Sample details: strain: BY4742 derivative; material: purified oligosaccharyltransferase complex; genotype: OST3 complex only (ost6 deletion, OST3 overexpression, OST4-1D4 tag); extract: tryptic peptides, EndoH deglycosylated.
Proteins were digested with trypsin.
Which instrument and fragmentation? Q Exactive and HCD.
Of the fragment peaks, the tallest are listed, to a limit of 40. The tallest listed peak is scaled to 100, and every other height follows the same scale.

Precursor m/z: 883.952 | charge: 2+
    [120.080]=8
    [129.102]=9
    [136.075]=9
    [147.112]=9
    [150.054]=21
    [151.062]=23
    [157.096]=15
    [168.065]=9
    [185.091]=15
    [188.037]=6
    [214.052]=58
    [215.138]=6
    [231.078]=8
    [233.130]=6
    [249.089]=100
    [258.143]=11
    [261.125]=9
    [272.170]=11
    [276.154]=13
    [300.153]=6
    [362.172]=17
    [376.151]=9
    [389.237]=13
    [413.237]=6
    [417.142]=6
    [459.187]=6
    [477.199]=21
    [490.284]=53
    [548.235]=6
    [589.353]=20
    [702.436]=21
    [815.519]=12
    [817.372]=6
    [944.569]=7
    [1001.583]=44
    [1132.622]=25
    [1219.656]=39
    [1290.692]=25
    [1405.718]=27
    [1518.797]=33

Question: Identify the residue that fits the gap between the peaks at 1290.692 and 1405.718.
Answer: They sit 115.026 apart, and that matches aspartate (D) (residue mass 115.027).

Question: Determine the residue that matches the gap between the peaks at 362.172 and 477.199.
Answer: The peaks are 115.027 apart, matching aspartate (D) with residue mass 115.027.

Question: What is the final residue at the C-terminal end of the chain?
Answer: Lysine (K).

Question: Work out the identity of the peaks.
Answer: y1 +K = 147.11, y2 +E = 276.15, y3 +L = 389.24, y4 +T = 490.28, y5 +V = 589.35, y6 +L = 702.44, y7 +I = 815.52, y8 +E = 944.57, y9 +G = 1001.58, y10 +M = 1132.62, y11 +S = 1219.66, y12 +A = 1290.69, y13 +D = 1405.72, y14 +L = 1518.80, b2 +TM(ox) = 249.09, b3 +L = 362.17, b4 +D = 477.20, b5 +A = 548.24, y1-H2O = 129.10, y2-H2O = 258.14, b2-CH4SO = 185.09, b2-H2O = 231.08, b4-H2O = 459.19, int(TL) = 215.14, int(M(ox)L-CO) = 233.13, int(M(ox)L) = 261.13, int(LDA) = 300.15, int(M(ox)LD) = 376.15, int(GEIL) = 413.24

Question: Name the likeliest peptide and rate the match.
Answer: TM(ox)LDASMGEILVTLEK
Probability: 0.99